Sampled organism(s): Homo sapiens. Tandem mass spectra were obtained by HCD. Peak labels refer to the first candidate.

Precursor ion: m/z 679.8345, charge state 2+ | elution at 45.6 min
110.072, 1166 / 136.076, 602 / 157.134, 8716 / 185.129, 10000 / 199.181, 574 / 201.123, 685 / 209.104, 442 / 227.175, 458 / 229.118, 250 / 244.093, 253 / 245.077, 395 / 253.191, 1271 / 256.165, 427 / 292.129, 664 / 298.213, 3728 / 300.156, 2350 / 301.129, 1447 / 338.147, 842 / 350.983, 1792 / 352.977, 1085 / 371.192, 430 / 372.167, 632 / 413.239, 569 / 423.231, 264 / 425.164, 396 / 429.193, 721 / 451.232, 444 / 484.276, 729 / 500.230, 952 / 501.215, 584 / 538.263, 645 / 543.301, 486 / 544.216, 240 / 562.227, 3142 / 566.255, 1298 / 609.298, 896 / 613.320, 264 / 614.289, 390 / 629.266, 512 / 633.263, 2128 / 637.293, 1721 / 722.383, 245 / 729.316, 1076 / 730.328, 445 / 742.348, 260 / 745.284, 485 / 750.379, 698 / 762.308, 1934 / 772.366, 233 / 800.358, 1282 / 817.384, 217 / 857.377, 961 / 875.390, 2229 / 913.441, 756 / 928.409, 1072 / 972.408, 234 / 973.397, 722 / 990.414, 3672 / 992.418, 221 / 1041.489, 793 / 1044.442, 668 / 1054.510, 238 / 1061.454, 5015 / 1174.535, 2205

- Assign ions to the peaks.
  185.13 b2; 157.13 a2; 1061.45 y9; 298.21 b3; 990.41 y8; 562.23 y4; 300.16 LAD internal; 875.39 y7; 1174.54 y10; 633.26 y5; 762.31 y6; 301.13 HY internal; 110.07 imm. H; 857.38 y7-18; 338.15 EAH internal; 484.28 b5; 973.40 y8-17; 429.19 y7-18^2+; 201.12 DI-28 internal; 292.13 YQ internal; 372.17 AHY internal; 136.08 imm. Y; 199.18 LL-28 internal; 413.24 LLAD internal; 745.28 y6-17; 227.18 LL internal; 451.23 IEAH internal; 209.10 AH internal; 425.16 y3; 245.08 y2-17; 613.32 b11^2+; 244.09 y2-18; 229.12 DI internal; 544.22 y4-18; 972.41 y8-18

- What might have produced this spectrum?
  ALLADIEAHYQD (near certain, 99%)